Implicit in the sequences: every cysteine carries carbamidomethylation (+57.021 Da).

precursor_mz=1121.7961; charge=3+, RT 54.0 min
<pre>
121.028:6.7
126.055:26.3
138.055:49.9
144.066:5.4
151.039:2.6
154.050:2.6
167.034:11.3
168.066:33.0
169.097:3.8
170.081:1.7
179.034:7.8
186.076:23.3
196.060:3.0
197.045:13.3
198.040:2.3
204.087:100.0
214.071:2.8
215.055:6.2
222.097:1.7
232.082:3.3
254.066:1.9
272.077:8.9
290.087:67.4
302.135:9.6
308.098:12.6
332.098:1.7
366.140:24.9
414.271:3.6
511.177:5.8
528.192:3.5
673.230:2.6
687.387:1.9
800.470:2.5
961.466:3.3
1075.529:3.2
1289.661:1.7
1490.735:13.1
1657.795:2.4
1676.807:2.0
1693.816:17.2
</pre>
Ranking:
1) N(HexNAc3Hex4NeuGc2)STLCDLCIGPLK isolated at M+1 (confidence 0.90)
Calculated monoisotopic mass: 3361.3570 Da
Measured neutral mass: 3362.366 Da (M+1 peak)
Ion assignments:
* 204.087 = HexNAc oxonium
* 290.087 = NeuGc-H2O oxonium
* 138.055 = HexNAc fragment oxonium
* 168.066 = HexNAc-2H2O oxonium
* 366.140 = HexHexNAc oxonium
* 186.076 = HexNAc-H2O oxonium
* 1693.816 = Y1+
* 1490.735 = Y0+
* 308.098 = NeuGc oxonium
* 144.066 = HexNAc fragment oxonium
* 414.271 = y4+
* 528.192 = Hex2HexNAc oxonium
* 1075.529 = y9+
* 800.470 = y7+
* 687.387 = y6+
* 1289.661 = y11+

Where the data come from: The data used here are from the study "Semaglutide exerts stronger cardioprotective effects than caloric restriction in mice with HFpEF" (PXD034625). Derived from Mus musculus. Sample details: material: blood plasma. The enzyme used for digestion was trypsin. Precursors were fragmented using HCD.